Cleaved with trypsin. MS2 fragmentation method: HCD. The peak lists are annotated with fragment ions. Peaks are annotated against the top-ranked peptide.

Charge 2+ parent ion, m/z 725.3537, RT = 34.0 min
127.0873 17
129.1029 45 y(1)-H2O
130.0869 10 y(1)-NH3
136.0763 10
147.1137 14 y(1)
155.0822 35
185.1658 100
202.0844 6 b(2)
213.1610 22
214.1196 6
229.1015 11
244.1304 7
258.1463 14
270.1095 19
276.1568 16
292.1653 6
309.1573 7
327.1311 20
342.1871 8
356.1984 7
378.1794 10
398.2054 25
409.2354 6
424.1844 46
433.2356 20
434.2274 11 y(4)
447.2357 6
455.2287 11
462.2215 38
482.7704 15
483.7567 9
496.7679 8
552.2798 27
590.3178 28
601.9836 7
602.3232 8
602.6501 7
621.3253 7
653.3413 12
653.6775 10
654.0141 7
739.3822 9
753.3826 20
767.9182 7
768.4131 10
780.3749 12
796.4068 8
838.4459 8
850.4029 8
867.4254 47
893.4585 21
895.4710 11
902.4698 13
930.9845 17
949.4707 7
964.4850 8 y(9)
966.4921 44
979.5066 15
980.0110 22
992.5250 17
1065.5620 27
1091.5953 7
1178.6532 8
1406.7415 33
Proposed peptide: SNNGLMNTLATEGK
Reliability: 0.90
Modified residues: none
Chemical formula: C58H100N18O23S
Monoisotopic mass: 1448.6929 Da
Explained intensity: 9%
Cleavages seen: 4 of 13
Order not shown by the fragments: S1-N2, N3-L5, M6-A10, T11-G13
Likely also present: VIPGPGDKPMIVVNYKGEEK (3+, m/z 724.06): b(2) 213.1610, y(2) 276.1568, y(4) 462.2215, y(5) 590.3178, y(6) 753.3826, y(7) 867.4254, y(8) 966.4921, b(10) 992.5250, y(9) 1065.5620, y(12) 1406.7415